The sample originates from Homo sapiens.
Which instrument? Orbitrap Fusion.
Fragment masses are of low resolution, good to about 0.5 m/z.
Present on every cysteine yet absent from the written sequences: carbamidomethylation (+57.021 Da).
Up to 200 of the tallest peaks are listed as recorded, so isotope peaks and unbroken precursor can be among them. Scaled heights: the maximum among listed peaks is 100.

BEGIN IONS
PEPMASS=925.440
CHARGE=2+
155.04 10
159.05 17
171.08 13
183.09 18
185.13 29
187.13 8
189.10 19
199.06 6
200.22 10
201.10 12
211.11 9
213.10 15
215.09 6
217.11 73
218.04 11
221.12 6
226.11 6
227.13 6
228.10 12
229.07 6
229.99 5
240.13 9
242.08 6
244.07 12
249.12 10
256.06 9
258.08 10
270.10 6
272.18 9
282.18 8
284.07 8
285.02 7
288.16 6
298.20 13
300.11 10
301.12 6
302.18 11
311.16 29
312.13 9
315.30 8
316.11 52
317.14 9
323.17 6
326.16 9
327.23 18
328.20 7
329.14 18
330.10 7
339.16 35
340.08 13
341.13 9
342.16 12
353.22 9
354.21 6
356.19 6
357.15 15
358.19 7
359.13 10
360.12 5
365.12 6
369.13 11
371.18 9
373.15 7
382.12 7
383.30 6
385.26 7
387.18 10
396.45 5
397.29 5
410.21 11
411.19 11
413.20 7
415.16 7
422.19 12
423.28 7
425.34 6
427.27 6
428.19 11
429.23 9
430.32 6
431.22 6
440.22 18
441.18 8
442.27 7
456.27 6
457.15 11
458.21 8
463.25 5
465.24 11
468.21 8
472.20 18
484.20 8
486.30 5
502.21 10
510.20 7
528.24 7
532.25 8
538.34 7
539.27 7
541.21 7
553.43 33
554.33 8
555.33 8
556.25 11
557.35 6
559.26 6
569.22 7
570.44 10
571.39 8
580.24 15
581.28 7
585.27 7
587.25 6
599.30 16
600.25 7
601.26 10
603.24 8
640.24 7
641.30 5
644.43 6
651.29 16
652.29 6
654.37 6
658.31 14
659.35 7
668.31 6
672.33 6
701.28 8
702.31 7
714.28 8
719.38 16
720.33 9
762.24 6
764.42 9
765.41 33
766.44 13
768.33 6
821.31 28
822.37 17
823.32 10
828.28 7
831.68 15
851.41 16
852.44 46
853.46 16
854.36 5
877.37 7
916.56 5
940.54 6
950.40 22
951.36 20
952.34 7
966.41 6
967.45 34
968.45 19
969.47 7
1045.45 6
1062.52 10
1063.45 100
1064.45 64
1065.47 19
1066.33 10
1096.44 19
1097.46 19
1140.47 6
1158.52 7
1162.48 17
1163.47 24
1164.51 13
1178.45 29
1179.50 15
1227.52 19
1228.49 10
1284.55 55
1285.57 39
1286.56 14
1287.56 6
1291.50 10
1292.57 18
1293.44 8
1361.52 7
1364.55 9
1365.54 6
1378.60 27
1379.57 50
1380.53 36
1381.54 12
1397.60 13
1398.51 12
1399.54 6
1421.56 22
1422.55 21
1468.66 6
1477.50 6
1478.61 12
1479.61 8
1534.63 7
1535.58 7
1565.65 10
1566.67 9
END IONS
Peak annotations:
y1 +K(+8.01): 155.04
y2 +F: 302.18
y3 +Y: 465.24
y4 +D: 580.24
y5 +A: 651.29
y6 +L: 764.42
y7 +S: 851.41
y8 +D: 966.41
y9 +P: 1063.45
y9²⁺: 532.25
y10 +D: 1178.45
y11 +W: 1364.55
y12 +G: 1421.56
y13 +L: 1534.63
b2 +SE: 217.11
b3 +V: 316.11
b5 +LG: 486.30
b6 +W: 672.33
y9-H2O: 1045.45
b2-H2O: 199.06
b5-H2O: 468.21
b6-H2O: 654.37
a2: 189.10
a3: 288.16
imm(W): 159.05
y4 13C: 581.28
y5 13C: 652.29
y9 13C: 1064.45
y10 13C: 1179.50
y11 13C: 1365.54
y12 13C: 1422.55
y13 13C: 1535.58
Putative peptide: SEVLGWDPDSLADYFK(+8.01), 99%
PTMs: a heavy SILAC label on K16
Formula: C79[13C]6H120N16[15N]2O28
Share of listed intensity explained: 23%
Cleavages seen: 14 of 15
Protein match: Lymphocyte cytosolic protein 2 (LCP2, Q13094)
Protein positions: 10-25